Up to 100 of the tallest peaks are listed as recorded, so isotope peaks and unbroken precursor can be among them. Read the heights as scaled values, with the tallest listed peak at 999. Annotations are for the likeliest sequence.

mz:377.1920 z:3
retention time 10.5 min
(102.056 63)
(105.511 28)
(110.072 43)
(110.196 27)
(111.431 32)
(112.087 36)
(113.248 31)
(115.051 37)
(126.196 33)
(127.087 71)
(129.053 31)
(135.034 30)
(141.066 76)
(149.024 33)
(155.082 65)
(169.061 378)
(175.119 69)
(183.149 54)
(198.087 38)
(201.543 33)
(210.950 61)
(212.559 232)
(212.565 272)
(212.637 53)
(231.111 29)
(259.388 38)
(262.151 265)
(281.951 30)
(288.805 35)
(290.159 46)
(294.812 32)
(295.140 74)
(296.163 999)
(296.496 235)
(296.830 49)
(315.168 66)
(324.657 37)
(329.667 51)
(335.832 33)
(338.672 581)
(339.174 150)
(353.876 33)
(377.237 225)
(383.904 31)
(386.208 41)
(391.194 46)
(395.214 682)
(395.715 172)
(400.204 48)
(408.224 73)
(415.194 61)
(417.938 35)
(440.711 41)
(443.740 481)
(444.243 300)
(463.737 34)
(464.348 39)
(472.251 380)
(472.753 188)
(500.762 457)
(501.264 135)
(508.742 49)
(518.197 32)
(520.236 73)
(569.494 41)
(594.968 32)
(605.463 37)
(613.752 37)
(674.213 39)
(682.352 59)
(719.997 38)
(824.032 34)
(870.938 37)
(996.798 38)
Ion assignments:
  296.163 y7+++
  395.214 y6++
  338.672 y5++
  443.740 y7++
  500.762 y9++
  472.251 y8++
  169.061 b2-H2O
  444.243 y7++ M+1
  262.151 y2
  296.496 y7+++ M+1
  472.753 y8++ M+1
  395.715 y6++ M+1
  339.174 y5++ M+1
  501.264 y9++ M+1
  520.236 y4
  127.087 int GP-CO
  175.119 y1
  315.168 y8+++
  155.082 int GP
  102.056 a1
  415.194 int REE
  329.667 y5-H2O++
  296.830 y7+++ M+2
  391.194 y3
  386.208 y6-H2O++
  115.051 int GG
  112.087 imm. R-NH3
  463.737 y8-NH3++
Suggested sequence: EGGPIREESR - firm
PTMs: none | Mass error: +1.6 ppm | Bond coverage: 9 of 9 | Protein match: Zinc finger protein GLI1 (GLI1, P08151) | Organism: Homo sapiens | Precursor neutral mass: 1128.554 Da | Order not fixed by the main ion series: none

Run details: The analysed material came from Homo sapiens. Conditions of this sample: strain: U2OS; material: cells; method: Q Exactive HF; fraction: F0. The peptides come from proteins digested with trypsin. The peptide ions were fragmented by HCD.